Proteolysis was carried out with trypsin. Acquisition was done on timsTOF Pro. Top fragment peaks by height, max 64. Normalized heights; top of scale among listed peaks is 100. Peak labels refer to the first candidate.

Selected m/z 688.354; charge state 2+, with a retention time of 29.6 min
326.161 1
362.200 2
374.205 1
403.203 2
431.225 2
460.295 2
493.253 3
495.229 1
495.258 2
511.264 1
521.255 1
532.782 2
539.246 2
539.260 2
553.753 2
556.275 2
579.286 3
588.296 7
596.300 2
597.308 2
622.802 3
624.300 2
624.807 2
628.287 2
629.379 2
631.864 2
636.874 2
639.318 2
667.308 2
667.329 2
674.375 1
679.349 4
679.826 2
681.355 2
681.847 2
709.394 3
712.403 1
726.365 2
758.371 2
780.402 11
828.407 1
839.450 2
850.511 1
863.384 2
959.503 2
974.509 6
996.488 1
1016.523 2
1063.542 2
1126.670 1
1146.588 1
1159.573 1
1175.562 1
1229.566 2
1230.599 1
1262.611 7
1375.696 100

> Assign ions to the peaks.
- y4+, 362.200
- a5+, 511.264
- b5-H2O+, 521.255
- b5+, 539.260
- y6-NH3+, 579.286
- y11++, 588.296
- y6+, 596.300
- y12-H2O++, 622.802
- a6+, 639.318
- b6+, 667.308
- precursor-H2O++, 679.349
- precursor-NH3++, 679.826
- y7+, 709.394
- b7+, 780.402
- y9+, 974.509
- b9-H2O+, 996.488
- y11+, 1175.562
- y12+, 1262.611
- precursor+, 1375.696

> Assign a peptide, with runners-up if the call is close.
ISNSHQLSFSGAK
Estimated confidence: 0.99

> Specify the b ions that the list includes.
b5, b6 and b7.

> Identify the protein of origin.
SusC/RagA family protein (BKM63_00795, A0A1J7BYS0), residues 340 to 352 (other genes whose proteins hold it: 1).

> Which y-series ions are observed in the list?
y4, y6, y7, y9, y11 and y12.

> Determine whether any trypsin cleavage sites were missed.
No site was missed.